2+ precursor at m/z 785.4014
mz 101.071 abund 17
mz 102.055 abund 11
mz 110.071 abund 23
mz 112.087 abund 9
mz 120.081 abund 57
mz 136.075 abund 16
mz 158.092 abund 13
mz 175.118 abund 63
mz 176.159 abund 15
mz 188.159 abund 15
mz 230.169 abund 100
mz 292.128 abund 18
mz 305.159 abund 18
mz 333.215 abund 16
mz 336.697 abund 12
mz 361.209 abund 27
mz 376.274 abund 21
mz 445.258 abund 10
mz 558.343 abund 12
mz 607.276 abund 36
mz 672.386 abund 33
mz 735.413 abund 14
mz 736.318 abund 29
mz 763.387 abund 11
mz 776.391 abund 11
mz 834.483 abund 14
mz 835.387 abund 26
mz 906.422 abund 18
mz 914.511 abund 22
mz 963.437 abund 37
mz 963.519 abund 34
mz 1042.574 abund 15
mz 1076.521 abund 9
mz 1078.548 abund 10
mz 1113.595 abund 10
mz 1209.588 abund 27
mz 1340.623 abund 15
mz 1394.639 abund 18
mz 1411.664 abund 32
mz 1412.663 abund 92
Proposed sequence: [TMT6plex]-MMDEVAGITAFR, confident, 99%
Mods: a TMT 6/10/11-plex tag on the N-terminus | Calculated monoisotopic mass: 1568.7894 Da | Backbone bonds with an ion: 9 of 11 | Source protein: HotDog ACOT-type domain-containing protein (NEMVEDRAFT_v1g115538, A7SEP0) | Organism: Nematostella vectensis
Assigned peaks: 102.06 (E immonium), 112.09 (R-NH3 immonium), 120.08 (F immonium), 158.09 (y1-NH3), 175.12 (y1), 230.17 (tag ion), 305.16 (y2-NH3), 333.22 (a1), 361.21 (b1), 607.28 (b3), 735.41 (y7), 736.32 (b4), 776.39 (precursor-H2O²⁺), 834.48 (y8), 835.39 (b5), 906.42 (b6), 963.44 (b7), 963.52 (y9), 1076.52 (b8), 1078.55 (y10), 1209.59 (y11)

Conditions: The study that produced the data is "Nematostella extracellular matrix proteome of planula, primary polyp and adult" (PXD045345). The sample was obtained from Nematostella vectensis. Sample conditions: material: decellularized mesoglea (extracellular matrix). enzyme=trypsin. Instrument for these spectra: Q Exactive.